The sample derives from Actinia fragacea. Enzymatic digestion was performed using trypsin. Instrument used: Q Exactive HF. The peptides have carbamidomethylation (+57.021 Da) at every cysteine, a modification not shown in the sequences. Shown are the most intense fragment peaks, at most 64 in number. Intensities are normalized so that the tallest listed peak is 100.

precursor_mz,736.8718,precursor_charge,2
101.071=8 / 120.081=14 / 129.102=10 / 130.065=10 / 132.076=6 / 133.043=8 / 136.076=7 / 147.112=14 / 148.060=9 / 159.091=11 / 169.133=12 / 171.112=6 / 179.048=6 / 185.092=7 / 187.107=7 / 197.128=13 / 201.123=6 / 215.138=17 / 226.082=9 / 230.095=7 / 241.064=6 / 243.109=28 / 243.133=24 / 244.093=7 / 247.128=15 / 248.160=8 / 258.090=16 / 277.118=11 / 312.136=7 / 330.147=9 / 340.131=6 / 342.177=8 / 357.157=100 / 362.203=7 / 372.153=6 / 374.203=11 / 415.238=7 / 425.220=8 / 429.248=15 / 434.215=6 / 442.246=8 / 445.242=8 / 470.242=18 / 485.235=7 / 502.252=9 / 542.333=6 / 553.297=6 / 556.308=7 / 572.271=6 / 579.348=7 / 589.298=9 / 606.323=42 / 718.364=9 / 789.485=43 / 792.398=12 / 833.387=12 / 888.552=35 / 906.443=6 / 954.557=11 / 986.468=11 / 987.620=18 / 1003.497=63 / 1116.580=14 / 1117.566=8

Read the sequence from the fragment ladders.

Given a precursor m/z of 736.8718 and a charge of 2+, the neutral mass equals 1471.729 Da.

y series from the C-terminal end, starting value H2O + H+ (19.018):
y1 147.112: +128.094 = K
y2 248.160: +101.048 = T
y3 362.203: +114.043 = N
y5 606.323: +244.120 = a gap consistent with F + P, or L/I + M
y6 792.398: +186.075 = W
y7 906.443: +114.045 = N
y8 1003.497: +97.054 = P
y9 1116.580: +113.083 = L/I
End of the y ladder to MH+: 356.16 = a stretch of undetermined residues

b series, N-terminal residue first, counted from a proton (1.007):
b2 258.090: +257.083 = a gap consistent with C(+57.02) + P, or E + Q
b3 357.157: +99.067 = V
b4 470.242: +113.085 = L/I

Partial sequence: (257.083 Da)VLPNW(244.120 Da)NTK. Any L could be I.

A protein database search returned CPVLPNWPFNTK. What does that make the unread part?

257.083: C[Carbamidomethyl]P, 257.083 by calculation
244.120: PF, 244.121 by calculation
The peptide's calculated mass is 1471.728 Da.

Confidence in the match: 99%
Annotated peaks: 120.081 imm(F), 129.102 y1-H2O, 133.043 a1, 147.112 y1, 159.091 imm(W), 169.133 int(PV-CO), 197.128 int(PV), 230.095 a2, 248.160 y2, 258.090 b2, 357.157 b3, 362.203 y3, 442.246 a4, 470.242 b4, 502.252 y8²⁺, 589.298 y5-NH3, 606.323 y5, 792.398 y6, 906.443 y7, 986.468 y8-NH3, 1003.497 y8, 1116.580 y9